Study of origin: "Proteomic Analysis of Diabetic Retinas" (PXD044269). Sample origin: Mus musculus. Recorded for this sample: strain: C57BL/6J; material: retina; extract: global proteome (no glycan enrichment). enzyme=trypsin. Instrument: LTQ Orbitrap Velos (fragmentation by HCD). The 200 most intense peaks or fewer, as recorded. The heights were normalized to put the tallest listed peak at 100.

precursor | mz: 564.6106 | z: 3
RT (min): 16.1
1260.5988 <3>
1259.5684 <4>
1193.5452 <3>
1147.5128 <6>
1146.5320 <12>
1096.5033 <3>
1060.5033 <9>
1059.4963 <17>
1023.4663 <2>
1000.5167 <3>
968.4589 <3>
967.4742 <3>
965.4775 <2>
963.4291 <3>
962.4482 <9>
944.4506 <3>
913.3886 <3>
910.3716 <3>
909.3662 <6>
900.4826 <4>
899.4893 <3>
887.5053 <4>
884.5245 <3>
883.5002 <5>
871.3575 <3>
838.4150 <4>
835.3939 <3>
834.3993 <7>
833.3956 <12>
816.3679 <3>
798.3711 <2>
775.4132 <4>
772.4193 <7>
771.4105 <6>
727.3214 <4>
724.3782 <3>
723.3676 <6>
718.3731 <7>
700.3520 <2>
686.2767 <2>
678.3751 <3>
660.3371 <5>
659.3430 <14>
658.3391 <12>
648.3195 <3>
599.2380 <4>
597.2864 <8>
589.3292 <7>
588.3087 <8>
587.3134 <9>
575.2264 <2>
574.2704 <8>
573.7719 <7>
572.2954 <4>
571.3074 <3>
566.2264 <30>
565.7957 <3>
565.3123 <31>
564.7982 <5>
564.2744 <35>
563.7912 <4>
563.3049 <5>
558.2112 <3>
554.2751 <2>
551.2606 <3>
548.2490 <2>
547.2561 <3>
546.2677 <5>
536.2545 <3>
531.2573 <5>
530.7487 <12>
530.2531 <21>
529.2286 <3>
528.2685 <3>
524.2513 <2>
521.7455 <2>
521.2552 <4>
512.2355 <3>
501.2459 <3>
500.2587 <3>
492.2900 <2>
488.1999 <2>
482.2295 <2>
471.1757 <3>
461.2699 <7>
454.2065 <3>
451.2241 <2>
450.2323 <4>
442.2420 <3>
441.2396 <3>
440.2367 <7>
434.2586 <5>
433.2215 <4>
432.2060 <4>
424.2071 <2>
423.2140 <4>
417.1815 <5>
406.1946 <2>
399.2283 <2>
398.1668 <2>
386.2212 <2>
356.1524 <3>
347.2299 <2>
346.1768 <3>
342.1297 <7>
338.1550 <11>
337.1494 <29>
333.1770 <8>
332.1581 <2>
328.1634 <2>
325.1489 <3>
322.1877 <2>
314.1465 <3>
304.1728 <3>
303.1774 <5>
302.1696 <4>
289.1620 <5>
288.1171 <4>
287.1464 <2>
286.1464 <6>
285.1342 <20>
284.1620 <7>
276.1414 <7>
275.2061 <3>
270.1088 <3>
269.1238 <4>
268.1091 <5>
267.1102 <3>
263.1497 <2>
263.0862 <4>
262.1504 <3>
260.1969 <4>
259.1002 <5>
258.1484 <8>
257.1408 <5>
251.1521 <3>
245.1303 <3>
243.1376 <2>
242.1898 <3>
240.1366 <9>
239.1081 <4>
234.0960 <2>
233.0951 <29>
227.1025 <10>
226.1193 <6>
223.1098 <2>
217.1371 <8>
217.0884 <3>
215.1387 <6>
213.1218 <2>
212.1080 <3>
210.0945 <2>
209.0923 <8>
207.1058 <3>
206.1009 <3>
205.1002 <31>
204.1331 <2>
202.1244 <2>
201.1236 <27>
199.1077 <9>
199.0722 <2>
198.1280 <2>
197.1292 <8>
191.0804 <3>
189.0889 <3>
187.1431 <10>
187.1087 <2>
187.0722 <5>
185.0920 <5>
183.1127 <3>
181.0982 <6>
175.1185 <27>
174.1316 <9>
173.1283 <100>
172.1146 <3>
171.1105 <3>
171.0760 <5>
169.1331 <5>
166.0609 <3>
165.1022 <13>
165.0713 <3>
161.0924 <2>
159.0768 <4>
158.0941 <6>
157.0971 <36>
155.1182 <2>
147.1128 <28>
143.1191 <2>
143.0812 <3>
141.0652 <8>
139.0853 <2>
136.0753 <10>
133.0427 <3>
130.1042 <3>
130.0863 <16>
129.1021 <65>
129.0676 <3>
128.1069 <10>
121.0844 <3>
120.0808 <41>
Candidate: TVTMISPEDEQKGEK
Confidence in the match: 99%
Other possibilities: n/a
Mods: none
Chemical formula: C70H118N18O28S
Error: +0.9 ppm
Share of listed intensity explained: 32%
Bonds covered: 11 of 14
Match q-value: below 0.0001
Precursor neutral mass: 1690.810 Da
Order not shown by the fragments: T1-V2, M4-I5, G13-E14
Fragment matches:
y1-H2O: 129.1021
y1-NH3: 130.0863
y1-H2O isotope: 130.1042
y1: 147.1128
a2: 173.1283
a2 isotope: 174.1316
b2-H2O: 183.1127
b2: 201.1236
b2 isotope: 202.1244
y2-H2O: 258.1484
b3-H2O: 284.1620
b3: 302.1696
y3: 333.1770
int PED: 342.1297
int TMI: 346.1768
y4: 461.2699
int PEDE: 471.1757
y9-H2O^2+: 521.2552
y9-NH3^2+: 521.7455
y9^2+: 530.2531
y5-NH3: 572.2954
y10^2+: 573.7719
y10^2+ isotope: 574.2704
y5: 589.3292
y6-H2O: 700.3520
y6: 718.3731
int PEDEQK: 727.3214
y7-NH3: 816.3679
y7: 833.3956
y7 isotope: 834.3993
y8-H2O: 944.4506
y8: 962.4482
y9: 1059.4963
y9 isotope: 1060.5033
y10: 1146.5320